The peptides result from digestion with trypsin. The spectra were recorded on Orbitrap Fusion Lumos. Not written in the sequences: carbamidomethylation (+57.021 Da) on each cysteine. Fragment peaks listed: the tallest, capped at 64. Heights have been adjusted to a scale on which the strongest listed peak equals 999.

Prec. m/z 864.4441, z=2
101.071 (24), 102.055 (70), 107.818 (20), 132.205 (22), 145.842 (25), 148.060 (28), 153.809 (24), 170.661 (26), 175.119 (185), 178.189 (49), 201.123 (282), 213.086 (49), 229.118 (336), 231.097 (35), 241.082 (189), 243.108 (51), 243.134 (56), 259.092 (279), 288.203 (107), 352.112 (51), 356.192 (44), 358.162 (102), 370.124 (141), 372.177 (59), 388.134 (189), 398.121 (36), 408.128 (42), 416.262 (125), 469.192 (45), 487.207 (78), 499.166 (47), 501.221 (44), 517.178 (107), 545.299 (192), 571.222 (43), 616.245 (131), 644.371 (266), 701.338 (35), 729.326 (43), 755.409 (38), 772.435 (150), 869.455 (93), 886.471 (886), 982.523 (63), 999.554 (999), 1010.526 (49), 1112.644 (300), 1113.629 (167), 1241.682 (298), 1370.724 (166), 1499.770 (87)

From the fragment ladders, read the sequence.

The precursor appears at m/z 864.4441 with charge 2+; its neutral mass is 1726.874 Da.

y series, reading in from the C-terminus, initial value water plus a proton (19.018):
y1 175.119: +156.101 = R
y2 288.203: +113.084 = L/I
y3 416.262: +128.059 = Q
y4 545.299: +129.037 = E
y5 644.371: +99.072 = V
y6 772.435: +128.064 = Q
y7 886.471: +114.036 = N
y8 999.554: +113.083 = L/I
y9 1112.644: +113.090 = L/I
y10 1241.682: +129.038 = E
y11 1370.724: +129.042 = E
y12 1499.770: +129.046 = E
Step from the final y ion to the whole peptide (MH+): 228.11 = a gap consistent with D + L/I, or E + V, or M + P

From the N-terminus, the b series, with one proton (1.007) as its origin:
b2 229.118: +228.111 = a gap consistent with D + L/I, or E + V, or M + P
b3 358.162: +129.044 = E
b4 487.207: +129.045 = E
b5 616.245: +129.038 = E
b6 729.326: +113.081 = L/I

Putting the steps together: [228.111]EEELLNQVEQLR. This is not a full sequence. Any L could be I.

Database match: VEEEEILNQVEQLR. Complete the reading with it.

The gap of 228.111 is VE, calculated 228.111.
The peptide's calculated mass is 1726.874 Da.

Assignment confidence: very strong
Assignments:
  999.554 y8
  886.471 y7
  229.118 b2
  1112.644 y9
  1241.682 y10
  201.123 a2
  259.092 int. EE
  644.371 y5
  545.299 y4
  241.082 int. EE-18
  388.134 int. EEE
  175.119 y1
  1370.724 y11
  772.435 y6
  370.124 int. EEE-18
  616.245 b5
  416.262 y3
  517.178 int. EEEE
  288.203 y2
  358.162 b3
  869.455 y7-17
  1499.770 y12
  487.207 b4
  102.055 E immonium
  982.523 y8-17
  372.177 int. EEI
  243.134 int. EI
  243.108 int. NQ
  469.192 b4-18
  356.192 int. LNQ
  501.221 int. EEEI
  729.326 b6
  755.409 y6-17
  701.338 a6
  231.097 int. EE-28
  101.071 Q immonium